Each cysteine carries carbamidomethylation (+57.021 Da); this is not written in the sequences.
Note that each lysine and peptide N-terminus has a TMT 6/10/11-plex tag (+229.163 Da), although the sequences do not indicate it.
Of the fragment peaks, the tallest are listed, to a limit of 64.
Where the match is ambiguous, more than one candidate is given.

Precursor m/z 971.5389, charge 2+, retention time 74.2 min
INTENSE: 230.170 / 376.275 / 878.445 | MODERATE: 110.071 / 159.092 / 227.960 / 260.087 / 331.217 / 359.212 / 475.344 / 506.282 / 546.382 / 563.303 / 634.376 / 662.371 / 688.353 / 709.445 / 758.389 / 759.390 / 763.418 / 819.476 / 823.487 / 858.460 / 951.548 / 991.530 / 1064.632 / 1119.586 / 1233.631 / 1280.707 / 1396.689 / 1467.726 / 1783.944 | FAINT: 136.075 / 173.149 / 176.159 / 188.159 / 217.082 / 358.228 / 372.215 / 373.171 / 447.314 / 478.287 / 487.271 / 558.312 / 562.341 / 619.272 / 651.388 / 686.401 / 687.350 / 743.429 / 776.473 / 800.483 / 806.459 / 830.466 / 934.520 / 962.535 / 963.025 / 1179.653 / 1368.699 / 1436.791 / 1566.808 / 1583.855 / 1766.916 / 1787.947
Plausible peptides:
  EFGVTDIQNYAVK	near certain
Modified residues: only the fixed ones | Calculated monoisotopic mass: 1941.0613 Da | Precursor error: +1.0 ppm | Explained intensity: 71% | Cleavages seen: 12 of 12 | From protein: Hsc70Cb, isoform G (Hsp110, M9MSL3) | Position in protein: 388-400
Peak labels: 136.075 is immonium Y | 217.082 is TD internal | 230.170 is tag ion | 331.217 is a1 | 359.212 is b1 | 373.171 is GVTD internal | 376.275 is y1 | 475.344 is y2 | 478.287 is a2 | 506.282 is b2 | 546.382 is y3 | 563.303 is b3 | 634.376 is a4 | 662.371 is b4 | 709.445 is y4 | 763.418 is b5 | 806.459 is y5-17 | 823.487 is y5 | 878.445 is b6 | 934.520 is y6-17 | 951.548 is y6 | 962.535 is parent-18^2 | 963.025 is parent-17^2 | 991.530 is b7 | 1064.632 is y7 | 1119.586 is b8 | 1179.653 is y8 | 1233.631 is b9 | 1280.707 is y9 | 1368.699 is a10 | 1396.689 is b10 | 1436.791 is y11 | 1467.726 is b11 | 1566.808 is b12 | 1583.855 is y12

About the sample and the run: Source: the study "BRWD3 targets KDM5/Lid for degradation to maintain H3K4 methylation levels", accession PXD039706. Source organism: Drosophila melanogaster. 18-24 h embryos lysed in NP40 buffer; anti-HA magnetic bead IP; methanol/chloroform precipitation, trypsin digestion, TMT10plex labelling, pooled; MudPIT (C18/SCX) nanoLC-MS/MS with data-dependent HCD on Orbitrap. The sample: material: embryos; time: 18-24 h after egg laying; extract: anti-HA immunoprecipitation; mixed conditions: BRWD3-HA IP and Oregon-R control IP, 3 replicates each. Protein digestion was performed with trypsin. MS2 spectra: HCD, acquired on Orbitrap Fusion.